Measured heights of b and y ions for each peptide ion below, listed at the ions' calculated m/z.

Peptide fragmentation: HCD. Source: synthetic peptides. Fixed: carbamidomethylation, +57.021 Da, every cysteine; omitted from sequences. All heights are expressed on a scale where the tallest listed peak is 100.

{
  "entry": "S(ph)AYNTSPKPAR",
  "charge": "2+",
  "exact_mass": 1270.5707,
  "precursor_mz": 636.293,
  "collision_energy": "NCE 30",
  "moz": [175.119, 239.043, 328.198, 343.209, 402.106, 435.743, 471.304, 517.275, 552.793, 568.357, 655.389, 756.436, 870.479, 1033.542],
  "intensity": [13, 8, 5, 52, 13, 36, 5, 58, 35, 86, 67, 55, 100, 9],
  "ann": ["y1", "b2", "y6++", "y3", "b3", "y8++", "y4", "y9++", "y10++", "y5", "y6", "y7", "y8", "y9"]
}

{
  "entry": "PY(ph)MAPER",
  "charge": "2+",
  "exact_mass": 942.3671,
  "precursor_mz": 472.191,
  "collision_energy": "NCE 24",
  "moz": [175.119, 236.629, 341.090, 401.214, 472.251, 543.167, 603.292, 769.263, 846.322],
  "intensity": [32, 3, 38, 31, 100, 35, 61, 21, 45],
  "ann": ["y1", "y4++", "b2", "y3", "y4", "b4", "y5", "b6", "y6"]
}

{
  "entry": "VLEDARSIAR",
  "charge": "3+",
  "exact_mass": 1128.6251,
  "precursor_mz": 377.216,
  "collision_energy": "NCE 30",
  "moz": [175.119, 213.160, 246.156, 337.209, 359.240, 386.203, 394.722, 446.272, 459.244, 515.786, 771.400],
  "intensity": [11, 5, 3, 98, 2, 1, 14, 8, 72, 100, 6],
  "ann": ["y1", "b2", "y2", "y6++", "y3", "b7++", "y7++", "y4", "y8++", "y9++", "b7"]
}

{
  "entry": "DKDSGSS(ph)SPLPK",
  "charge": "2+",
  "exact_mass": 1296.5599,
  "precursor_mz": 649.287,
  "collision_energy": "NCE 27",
  "moz": [147.113, 244.129, 244.166, 357.250, 359.156, 446.188, 454.302, 541.334, 795.365, 844.272, 852.386, 939.418, 1054.409],
  "intensity": [12, 18, 100, 3, 24, 7, 18, 5, 5, 5, 7, 23, 64],
  "ann": ["y1", "b2", "y2", "y3", "b3", "b4", "y4", "y5", "y7", "b8", "y8", "y9", "b10"]
}

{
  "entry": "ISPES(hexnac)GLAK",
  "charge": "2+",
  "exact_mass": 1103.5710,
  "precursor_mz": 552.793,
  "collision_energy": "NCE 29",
  "moz": [147.113, 201.123, 331.234, 388.255, 452.735, 496.251, 678.367, 807.409, 904.462, 991.494],
  "intensity": [2, 55, 1, 5, 100, 3, 3, 3, 87, 15],
  "ann": ["y1", "b2", "y3", "y4", "y7++", "y8++", "y5", "y6", "y7", "y8"]
}

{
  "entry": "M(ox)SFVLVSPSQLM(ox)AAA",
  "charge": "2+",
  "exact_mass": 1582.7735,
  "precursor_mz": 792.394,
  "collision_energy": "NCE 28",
  "moz": [161.092, 232.129, 235.075, 379.165, 382.143, 481.212, 492.249, 594.296, 620.307, 693.364, 707.339, 780.396, 804.392, 891.424, 964.481, 990.492, 1092.539, 1103.577, 1205.623],
  "intensity": [11, 12, 36, 15, 58, 74, 9, 75, 6, 98, 2, 23, 56, 100, 3, 6, 12, 7, 8],
  "ann": ["y2", "y3", "b2", "y4", "b3", "b4", "y5", "b5", "y6", "b6", "y7", "b7", "y8", "y9", "b9", "y10", "b10", "y11", "b11"]
}

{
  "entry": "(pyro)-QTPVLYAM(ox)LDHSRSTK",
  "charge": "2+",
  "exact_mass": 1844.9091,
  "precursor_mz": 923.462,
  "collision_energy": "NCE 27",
  "moz": [147.113, 310.140, 335.193, 409.208, 491.294, 522.292, 578.326, 581.288, 662.819, 685.356, 715.385, 719.361, 756.393, 817.422, 830.411, 850.409, 903.428, 943.496, 1090.531, 1161.568, 1268.598, 1324.631],
  "intensity": [17, 13, 11, 100, 7, 85, 23, 19, 40, 35, 75, 40, 27, 67, 22, 26, 8, 25, 29, 55, 6, 48],
  "ann": ["y1", "b3", "y3", "b4", "y4", "b5", "y5", "y10++", "y11++", "b6", "y6", "y12++", "b7", "y14++", "y7", "b15++", "b8", "y8", "y9", "y10", "b11", "y11"]
}

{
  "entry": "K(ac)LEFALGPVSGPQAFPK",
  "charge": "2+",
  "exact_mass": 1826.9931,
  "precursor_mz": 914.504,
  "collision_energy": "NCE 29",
  "moz": [147.113, 244.166, 284.197, 391.234, 413.239, 416.222, 462.271, 514.282, 560.308, 631.345, 687.382, 744.404, 801.451, 831.436, 930.504, 997.572, 1027.557, 1084.579, 1197.663, 1268.700, 1415.768, 1544.811],
  "intensity": [5, 31, 47, 12, 48, 1, 2, 4, 12, 22, 10, 23, 7, 19, 1, 1, 52, 100, 42, 23, 13, 10],
  "ann": ["y1", "y2", "b2", "y3", "b3", "y8++", "y4", "y10++", "b4", "b5", "y6", "y7", "b7", "y8", "y9", "b9", "y10", "y11", "y12", "y13", "y14", "y15"]
}

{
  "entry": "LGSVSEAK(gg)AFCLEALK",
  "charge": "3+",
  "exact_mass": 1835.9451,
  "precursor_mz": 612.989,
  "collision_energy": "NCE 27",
  "moz": [147.113, 171.113, 258.145, 260.197, 331.234, 440.733, 460.277, 573.361, 597.321, 632.840, 733.391, 740.877, 789.385, 790.411, 833.927, 862.438, 880.460, 951.497, 1193.635, 1264.672],
  "intensity": [43, 54, 23, 15, 15, 16, 22, 23, 22, 26, 59, 98, 11, 27, 51, 93, 79, 100, 28, 9],
  "ann": ["y1", "b2", "b3", "y2", "y3", "y7++", "y4", "y5", "y9++", "y10++", "y6", "y12++", "b14++", "y13++", "y14++", "y15++", "y7", "y8", "y9", "y10"]
}